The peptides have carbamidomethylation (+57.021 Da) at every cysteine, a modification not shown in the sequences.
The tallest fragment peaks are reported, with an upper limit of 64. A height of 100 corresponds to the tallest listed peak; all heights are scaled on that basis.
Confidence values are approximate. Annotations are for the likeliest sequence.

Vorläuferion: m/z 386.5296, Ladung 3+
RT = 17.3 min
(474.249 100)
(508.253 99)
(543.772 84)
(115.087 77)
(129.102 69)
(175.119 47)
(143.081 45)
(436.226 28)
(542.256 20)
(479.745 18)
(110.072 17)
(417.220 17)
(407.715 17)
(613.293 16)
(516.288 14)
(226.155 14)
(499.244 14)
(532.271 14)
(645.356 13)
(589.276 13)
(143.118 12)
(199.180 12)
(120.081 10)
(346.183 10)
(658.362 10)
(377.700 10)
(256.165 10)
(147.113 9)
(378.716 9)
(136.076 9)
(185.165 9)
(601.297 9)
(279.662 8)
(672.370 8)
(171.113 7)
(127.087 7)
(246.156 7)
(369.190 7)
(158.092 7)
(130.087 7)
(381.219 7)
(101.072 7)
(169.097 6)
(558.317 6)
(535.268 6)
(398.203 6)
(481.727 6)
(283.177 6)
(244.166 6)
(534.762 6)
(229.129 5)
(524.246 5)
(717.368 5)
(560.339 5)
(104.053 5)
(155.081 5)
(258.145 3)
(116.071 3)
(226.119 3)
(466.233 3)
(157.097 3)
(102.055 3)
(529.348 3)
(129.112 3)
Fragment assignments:
175.12 y1 +R
246.16 y2 +A
474.25 y4 +PM
589.28 y5 +D
717.37 y6 +K
407.72 y7++ +P
436.23 y8++ +G
479.75 y9++ +S
508.25 y10++ +G
543.77 y11++ +A
143.08 b2 +AA
158.09 y1-NH3
229.13 y2-NH3
499.24 y10-H2O++
534.76 y11-H2O++
115.09 a2
127.09 internal-GP-CO
155.08 internal-GP
226.16 internal-PK
283.18 internal-GPK
398.20 internal-GPKD
104.05 immonium M
129.11 immonium R
535.27 y11-H2O++ M+1
Candidate peptides:
1) AAGSGPKDPMAR	0.99
Calculated monoisotopic mass: 1156.5659 Da; Mass error: +0.9 ppm; Bond coverage: 10 of 11; Protein: Protein flightless-1 homolog (FLII, Q13045); Location: 415-426; Protein's organism: Homo sapiens; Order not shown by the fragments: P9-M10

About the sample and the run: Species of origin: Homo sapiens. Sample details: strain: HUVEC; material: endothelial cell lysate immunoprecipitate; treatment: VEGF; time: 60 min; method: nanoLC-MS/MS Q Exactive, label-free DDA. For these spectra the fragmentation method was HCD.